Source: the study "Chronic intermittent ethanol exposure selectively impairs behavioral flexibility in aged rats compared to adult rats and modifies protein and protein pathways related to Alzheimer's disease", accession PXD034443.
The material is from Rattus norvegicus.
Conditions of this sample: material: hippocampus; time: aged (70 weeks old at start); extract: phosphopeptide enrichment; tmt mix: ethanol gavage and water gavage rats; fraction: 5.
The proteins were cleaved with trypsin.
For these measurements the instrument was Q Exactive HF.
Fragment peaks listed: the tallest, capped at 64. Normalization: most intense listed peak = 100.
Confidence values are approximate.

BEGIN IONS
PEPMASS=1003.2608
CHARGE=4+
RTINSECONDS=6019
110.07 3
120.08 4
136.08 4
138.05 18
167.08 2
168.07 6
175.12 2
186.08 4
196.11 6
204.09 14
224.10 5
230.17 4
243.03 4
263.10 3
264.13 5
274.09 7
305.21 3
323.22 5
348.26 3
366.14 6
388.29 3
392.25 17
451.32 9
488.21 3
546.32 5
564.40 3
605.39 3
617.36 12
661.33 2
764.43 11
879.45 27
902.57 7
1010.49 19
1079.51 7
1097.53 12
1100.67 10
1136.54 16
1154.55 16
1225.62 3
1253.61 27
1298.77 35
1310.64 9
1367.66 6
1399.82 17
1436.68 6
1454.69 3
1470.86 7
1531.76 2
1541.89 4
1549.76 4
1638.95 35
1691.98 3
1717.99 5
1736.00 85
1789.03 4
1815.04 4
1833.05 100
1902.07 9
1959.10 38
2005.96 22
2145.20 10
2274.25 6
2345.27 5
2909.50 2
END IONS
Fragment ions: y1 at 451.32, y5 at 902.57, y7 at 1100.67, y9 at 1298.77, y10 at 1399.82, y11 at 1470.86, y12 at 1541.89, y13 at 1638.95, y14 at 1736.00, y15 at 1833.05, b1 at 392.25, b3 at 546.32, b4 at 617.36, b5 at 764.43, b6 at 879.45, b7 at 1010.49, b8 at 1097.53, b9 at 1154.55, b10 at 1253.61, b11 at 1310.64, b12 at 1367.66, b13 at 1454.69, y14-H2O at 1717.99, y15-H2O at 1815.04, y16-H3PO4 at 1902.07, y17-H3PO4 at 1959.10, y19-H3PO4 at 2145.20, y20-H3PO4 at 2274.25, y21-H3PO4 at 2345.27, b8-H2O at 1079.51, b9-H2O at 1136.54, b13-H2O at 1436.68, b14-H2O at 1549.76, a10 at 1225.62, internal FD at 263.10, internal PGAFD at 488.21, imm. F at 120.08, tag ion at 305.21
Interpretation: (tmtpro)-SPGAFDMSGVGGSLAESVGS(ph)PPPAATPTPTPPTRK(tmtpro), 98%
Share of listed intensity explained: 81%
Backbone bonds with an ion: 22 of 34
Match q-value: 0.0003
Precursor neutral mass: 4009.014 Da
Stretches of unproven order: P2-G3, L14-S20, P27-T28, P29-T30, P31-R34